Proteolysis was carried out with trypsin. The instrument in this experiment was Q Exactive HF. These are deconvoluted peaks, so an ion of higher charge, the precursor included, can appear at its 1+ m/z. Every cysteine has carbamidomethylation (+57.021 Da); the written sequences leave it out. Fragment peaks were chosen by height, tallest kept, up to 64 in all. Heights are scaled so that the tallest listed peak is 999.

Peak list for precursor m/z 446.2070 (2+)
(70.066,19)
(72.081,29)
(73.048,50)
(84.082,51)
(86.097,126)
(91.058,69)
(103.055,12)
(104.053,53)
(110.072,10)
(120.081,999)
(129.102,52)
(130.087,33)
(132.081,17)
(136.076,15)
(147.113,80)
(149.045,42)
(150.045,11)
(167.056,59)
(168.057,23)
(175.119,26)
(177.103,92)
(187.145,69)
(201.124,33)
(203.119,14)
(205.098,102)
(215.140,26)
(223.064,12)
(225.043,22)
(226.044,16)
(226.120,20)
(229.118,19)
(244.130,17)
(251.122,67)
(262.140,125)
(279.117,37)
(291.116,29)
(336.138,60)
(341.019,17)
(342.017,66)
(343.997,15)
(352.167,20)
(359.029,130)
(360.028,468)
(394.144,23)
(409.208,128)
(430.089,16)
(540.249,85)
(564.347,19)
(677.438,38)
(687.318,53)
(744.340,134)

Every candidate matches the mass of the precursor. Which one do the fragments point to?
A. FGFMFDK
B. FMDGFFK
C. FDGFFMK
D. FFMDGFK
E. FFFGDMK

Answer A: FGFMFDK.

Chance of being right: 0.99
Fragment assignments:
84.082	K-NH3 immonium
104.053	M immonium
120.081	F immonium
129.102	y1-H2O
130.087	y1-NH3
147.113	y1
177.103	a2
205.098	b2
244.130	y2-H2O
251.122	int(FM-CO)
262.140	y2
279.117	int(FM)
336.138	int(GFM)
352.167	b3
394.144	int(MFD)
409.208	y3
540.249	y4
687.318	y5
744.340	y6